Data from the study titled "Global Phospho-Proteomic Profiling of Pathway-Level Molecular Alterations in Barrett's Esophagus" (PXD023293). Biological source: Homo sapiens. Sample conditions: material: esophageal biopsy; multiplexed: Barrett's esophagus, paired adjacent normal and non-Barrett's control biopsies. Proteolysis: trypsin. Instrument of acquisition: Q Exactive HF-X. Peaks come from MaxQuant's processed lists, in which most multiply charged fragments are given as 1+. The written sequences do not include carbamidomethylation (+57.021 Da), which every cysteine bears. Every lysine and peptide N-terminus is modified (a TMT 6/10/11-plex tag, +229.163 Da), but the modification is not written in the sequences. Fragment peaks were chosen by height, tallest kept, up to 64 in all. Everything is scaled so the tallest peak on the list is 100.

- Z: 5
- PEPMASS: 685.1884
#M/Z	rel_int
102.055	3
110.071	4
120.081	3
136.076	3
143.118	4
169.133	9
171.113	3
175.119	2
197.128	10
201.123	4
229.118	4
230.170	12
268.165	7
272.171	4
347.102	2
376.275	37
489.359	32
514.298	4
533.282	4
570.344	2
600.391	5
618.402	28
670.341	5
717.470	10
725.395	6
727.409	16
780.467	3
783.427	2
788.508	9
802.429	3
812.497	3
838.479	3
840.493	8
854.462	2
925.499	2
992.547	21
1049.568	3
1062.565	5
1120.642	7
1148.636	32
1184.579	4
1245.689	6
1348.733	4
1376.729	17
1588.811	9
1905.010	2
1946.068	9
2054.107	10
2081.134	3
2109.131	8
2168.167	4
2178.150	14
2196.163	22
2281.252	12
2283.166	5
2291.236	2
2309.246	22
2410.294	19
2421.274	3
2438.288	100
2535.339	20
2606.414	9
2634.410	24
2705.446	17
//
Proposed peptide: SHLGRPDGVPMPDKYSLEPVAVELK [0.99]
Calculated mass: 3420.9048 Da; Precursor mass error: +0.2 ppm; Matched intensity: 86%; Cleavages seen: 18 of 24; Taxon: Homo sapiens; Cleavage: one end was not made by the enzyme
Fragment assignments:
- 376.275: y1
- 489.359: y2
- 618.402: y3
- 717.470: y4
- 788.508: y5
- 780.467: b5
- 992.547: b7
- 1049.568: b8
- 1148.636: b9
- 1245.689: b10
- 1376.729: b11
- 1588.811: b13
- 1946.068: b14
- 2109.131: b15
- 2196.163: b16
- 2309.246: b17
- 2438.288: b18
- 2535.339: b19
- 2634.410: b20
- 2705.446: b21
- 600.391: y3-H2O
- 2178.150: b16-H2O
- 2291.236: b17-H2O
- 2421.274: b18-NH3
- 1120.642: a9
- 1348.733: a11
- 2081.134: a15
- 2168.167: a16
- 2281.252: a17
- 2410.294: a18
- 2606.414: a20
- 143.118: internal LG-CO
- 169.133: internal VP-CO
- 171.113: internal LG
- 197.128: internal VP
- 201.123: internal SL
- 229.118: internal VE
- 268.165: internal PVA
- 570.344: internal PDK
- 102.055: imm E
- 110.071: imm H
- 136.076: imm Y
- 230.170: whole tag